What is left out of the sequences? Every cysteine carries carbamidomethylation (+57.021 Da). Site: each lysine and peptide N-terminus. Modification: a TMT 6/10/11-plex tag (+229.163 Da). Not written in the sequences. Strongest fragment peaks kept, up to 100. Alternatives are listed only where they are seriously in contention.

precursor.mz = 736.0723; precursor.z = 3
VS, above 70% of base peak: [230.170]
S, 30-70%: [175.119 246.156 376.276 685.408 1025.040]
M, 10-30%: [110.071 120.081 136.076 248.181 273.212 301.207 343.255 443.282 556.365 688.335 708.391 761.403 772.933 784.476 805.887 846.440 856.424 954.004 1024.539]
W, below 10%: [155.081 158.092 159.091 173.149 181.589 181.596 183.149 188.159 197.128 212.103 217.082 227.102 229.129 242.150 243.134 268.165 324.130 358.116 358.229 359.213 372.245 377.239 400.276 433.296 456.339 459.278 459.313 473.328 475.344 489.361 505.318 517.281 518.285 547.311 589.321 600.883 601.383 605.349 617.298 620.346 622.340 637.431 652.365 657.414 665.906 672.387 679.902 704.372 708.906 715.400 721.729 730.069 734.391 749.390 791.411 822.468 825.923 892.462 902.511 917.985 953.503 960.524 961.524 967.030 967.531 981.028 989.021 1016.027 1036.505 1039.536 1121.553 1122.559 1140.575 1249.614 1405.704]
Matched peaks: none made
First choice: no peptide assigned

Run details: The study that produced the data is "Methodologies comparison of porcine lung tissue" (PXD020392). The sample under study is from Sus scrofa domesticus. The sample: material: lung tissue; tmt mix: control and hydrogen sulfide inhalation lung samples; fraction: fraction 4. Protease: trypsin. Precursors were fragmented using HCD; instrument: Orbitrap Fusion Lumos.